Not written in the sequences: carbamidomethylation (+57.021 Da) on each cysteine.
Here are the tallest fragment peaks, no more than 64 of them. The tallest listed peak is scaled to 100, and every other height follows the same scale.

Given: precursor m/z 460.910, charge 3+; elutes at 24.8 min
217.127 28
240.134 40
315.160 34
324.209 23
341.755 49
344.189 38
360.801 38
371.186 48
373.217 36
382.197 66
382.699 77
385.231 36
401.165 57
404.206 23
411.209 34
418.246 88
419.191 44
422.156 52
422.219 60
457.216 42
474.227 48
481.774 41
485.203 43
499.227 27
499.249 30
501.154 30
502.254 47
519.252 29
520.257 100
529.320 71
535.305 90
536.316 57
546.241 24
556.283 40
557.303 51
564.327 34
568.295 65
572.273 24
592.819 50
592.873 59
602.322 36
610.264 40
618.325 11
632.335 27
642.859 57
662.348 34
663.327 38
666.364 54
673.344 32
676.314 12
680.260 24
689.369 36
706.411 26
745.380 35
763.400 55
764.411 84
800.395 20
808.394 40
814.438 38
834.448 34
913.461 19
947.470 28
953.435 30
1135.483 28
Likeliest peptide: VFGDKAPMISSTK (70%)
Neutral mass: 1379.708 Da
What each peak is:
422.219,y4
535.305,y5 +I
763.400,y7 +PM
382.197,y7 2+
834.448,y8 +A
481.774,y9 2+ +K
419.191,b4
618.325,b6 +KA
404.206,y4-H2O
745.380,y7-H2O
632.335,y12-H2O 2+

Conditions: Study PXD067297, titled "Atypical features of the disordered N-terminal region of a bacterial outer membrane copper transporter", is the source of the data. Sample from Caulobacter vibrioides NA1000. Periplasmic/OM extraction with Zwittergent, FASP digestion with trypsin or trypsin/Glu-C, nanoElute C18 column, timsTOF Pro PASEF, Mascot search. Conditions of this sample: strain: NA1000; medium: PYE. Protease used: trypsin. The data come from timsTOF Pro.